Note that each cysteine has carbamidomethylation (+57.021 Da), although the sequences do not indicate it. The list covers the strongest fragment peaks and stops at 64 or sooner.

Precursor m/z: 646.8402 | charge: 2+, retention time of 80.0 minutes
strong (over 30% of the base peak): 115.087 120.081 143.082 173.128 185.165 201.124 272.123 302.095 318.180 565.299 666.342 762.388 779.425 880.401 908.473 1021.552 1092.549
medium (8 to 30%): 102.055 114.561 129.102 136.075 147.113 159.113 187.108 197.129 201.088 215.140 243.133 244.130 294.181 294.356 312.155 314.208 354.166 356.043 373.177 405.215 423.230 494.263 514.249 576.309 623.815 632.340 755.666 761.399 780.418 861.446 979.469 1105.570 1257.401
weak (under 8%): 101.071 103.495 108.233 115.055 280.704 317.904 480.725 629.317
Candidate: AAEIELTAAEFK
Chance of being right: 0.99
Theoretical neutral mass: 1291.6660 Da
Precursor error: -0.1 ppm
Observed mass: 1291.666 Da
Peak annotations: 102.055 is Imm-E, 115.087 is a2+, 120.081 is Imm-F, 129.102 is y1-H2O+, 143.082 is b2+, 147.113 is y1+, 197.129 is int. LT-H2O, 201.088 is int. AE, 215.140 is int. LT, 243.133 is int. EI, 244.130 is a3+, 272.123 is b3+, 294.181 is y2+, 405.215 is y3-H2O+, 423.230 is y3+, 494.263 is y4+, 514.249 is b5+, 565.299 is y5+, 666.342 is y6+, 762.388 is y7-NH3+, 779.425 is y7+, 908.473 is y8+, 1021.552 is y9+

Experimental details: Conditions of this sample: organism: Liquorilactobacillus hordei; strain: TMW 1.1822; material: whole culture cells; treatment: none (single culture); time: 10 hour; medium: water kefir medium. The protease here was trypsin. Spectra were recorded on Q Exactive HF using HCD fragmentation.